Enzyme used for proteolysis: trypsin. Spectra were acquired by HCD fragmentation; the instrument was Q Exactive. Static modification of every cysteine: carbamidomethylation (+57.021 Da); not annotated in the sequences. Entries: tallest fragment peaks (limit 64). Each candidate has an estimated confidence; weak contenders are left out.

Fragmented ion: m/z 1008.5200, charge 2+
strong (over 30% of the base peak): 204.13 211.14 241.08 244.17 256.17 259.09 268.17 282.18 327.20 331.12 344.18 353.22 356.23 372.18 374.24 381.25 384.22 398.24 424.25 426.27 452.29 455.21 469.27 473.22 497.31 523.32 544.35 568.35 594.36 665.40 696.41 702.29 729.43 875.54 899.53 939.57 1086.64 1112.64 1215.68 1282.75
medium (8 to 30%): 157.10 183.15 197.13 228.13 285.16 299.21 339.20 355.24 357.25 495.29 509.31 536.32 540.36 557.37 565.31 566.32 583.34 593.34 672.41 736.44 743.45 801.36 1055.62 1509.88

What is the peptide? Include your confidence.
[Acetyl]-SEITNDVEFPVWSLLPK
Estimated confidence: 0.99

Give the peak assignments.
244.17  y2
357.25  y3
557.37  y5
743.45  y6
939.57  y8
1086.64  y9
1215.68  y10
259.09  b2
372.18  b3
473.22  b4
702.29  b6
801.36  b7
241.08  b2-H2O
344.18  a3
331.12  int. TND
696.41  int. PVWSLL

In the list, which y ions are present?
y2, y3, y5, y6, y8, y9 and y10.

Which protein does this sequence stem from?
Tripeptidyl-peptidase 2 (PSYICH_LOCUS4448, A0A9P0CNZ8), residues 2 to 18.

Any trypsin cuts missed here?
No.